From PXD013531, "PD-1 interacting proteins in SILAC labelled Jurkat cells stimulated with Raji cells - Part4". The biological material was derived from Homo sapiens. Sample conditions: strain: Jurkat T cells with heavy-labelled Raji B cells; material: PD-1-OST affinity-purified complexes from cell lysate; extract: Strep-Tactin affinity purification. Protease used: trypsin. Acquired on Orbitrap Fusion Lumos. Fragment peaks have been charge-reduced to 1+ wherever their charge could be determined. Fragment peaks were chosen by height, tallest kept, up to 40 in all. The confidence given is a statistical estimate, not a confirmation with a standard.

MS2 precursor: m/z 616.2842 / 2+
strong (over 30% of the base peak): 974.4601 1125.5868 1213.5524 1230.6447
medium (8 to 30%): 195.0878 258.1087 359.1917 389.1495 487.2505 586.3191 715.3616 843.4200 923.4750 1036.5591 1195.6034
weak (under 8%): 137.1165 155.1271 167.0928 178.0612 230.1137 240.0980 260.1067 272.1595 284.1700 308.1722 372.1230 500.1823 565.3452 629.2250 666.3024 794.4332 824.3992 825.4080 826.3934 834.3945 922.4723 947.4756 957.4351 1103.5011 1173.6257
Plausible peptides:
1. QEMQEVQSSR(+10.01): very high
Precursor error: +0.0 ppm | Intensity explained: 39% | Bond coverage: 8 of 9 | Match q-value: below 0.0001 | Protein's organism: Homo sapiens | Neutral mass: 1230.554 Da
Interpreted peaks: 230.1137 = a2, 240.0980 = b2-H2O, 258.1087 = b2, 272.1595 = y2, 359.1917 = y3, 372.1230 = b3-NH3, 389.1495 = b3, 487.2505 = y4, 500.1823 = b4-NH3, 586.3191 = y5, 629.2250 = b5-NH3, 715.3616 = y6, 825.4080 = y7-H2O, 826.3934 = y7-NH3, 843.4200 = y7, 957.4351 = y8-NH3, 974.4601 = y8, 1103.5011 = y9